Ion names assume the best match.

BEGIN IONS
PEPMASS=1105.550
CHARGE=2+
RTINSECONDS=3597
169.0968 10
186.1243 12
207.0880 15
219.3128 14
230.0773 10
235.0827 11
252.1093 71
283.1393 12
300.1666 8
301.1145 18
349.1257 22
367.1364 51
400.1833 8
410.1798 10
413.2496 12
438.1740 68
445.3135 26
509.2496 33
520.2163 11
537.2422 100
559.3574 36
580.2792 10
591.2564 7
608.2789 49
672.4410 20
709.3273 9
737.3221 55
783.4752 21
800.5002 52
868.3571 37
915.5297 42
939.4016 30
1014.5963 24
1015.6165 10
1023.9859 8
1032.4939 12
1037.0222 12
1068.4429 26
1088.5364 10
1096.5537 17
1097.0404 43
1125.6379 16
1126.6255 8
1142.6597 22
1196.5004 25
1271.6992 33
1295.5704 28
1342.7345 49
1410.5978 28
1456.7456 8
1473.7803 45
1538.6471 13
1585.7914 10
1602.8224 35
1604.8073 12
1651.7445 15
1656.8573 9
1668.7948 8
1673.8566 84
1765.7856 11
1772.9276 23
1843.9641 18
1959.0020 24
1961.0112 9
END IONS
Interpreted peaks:
230.0773,int ND
235.0827,b2-17
252.1093,b2
300.1666,int NK(cam)
301.1145,int NDA
349.1257,b3-18
367.1364,b3
400.1833,int NDAV
410.1798,a4
413.2496,int LNK(cam)
438.1740,b4
445.3135,y3
509.2496,a5
520.2163,b5-17
537.2422,b5
559.3574,y4
591.2564,b6-17
608.2789,b6
672.4410,y5
709.3273,a7
737.3221,b7
783.4752,y6-17
800.5002,y6
868.3571,b8
915.5297,y7
939.4016,b9
1014.5963,y8
1023.9859,b18-17(2+)
1032.4939,b18(2+)
1037.0222,y18(2+)
1068.4429,b10
1096.5537,precursor-18(2+)
1097.0404,precursor-17(2+)
1125.6379,y9-17
1142.6597,y9
1196.5004,b11
1271.6992,y10
1295.5704,b12
1342.7345,y11
1410.5978,b13
1456.7456,y12-17
1473.7803,y12
1538.6471,b14
1585.7914,y13-17
1602.8224,y13
1651.7445,b15
1673.8566,y14
1765.7856,b16
1772.9276,y15
1843.9641,y16
1959.0020,y17
ID: HNDAVAEMAEQVDQLNK(cam)LK
Match confidence: 70%
Observed mass: 2209.085 Da

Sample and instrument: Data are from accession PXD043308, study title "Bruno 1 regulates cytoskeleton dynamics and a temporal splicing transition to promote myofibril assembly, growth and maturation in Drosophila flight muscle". The sample is from Drosophila melanogaster. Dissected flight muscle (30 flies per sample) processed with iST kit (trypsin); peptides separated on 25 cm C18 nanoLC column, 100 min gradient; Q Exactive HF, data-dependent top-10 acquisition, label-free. Sample conditions: material: flight muscle. The protease used was trypsin. Spectra from Q Exactive HF, fragmentation method HCD.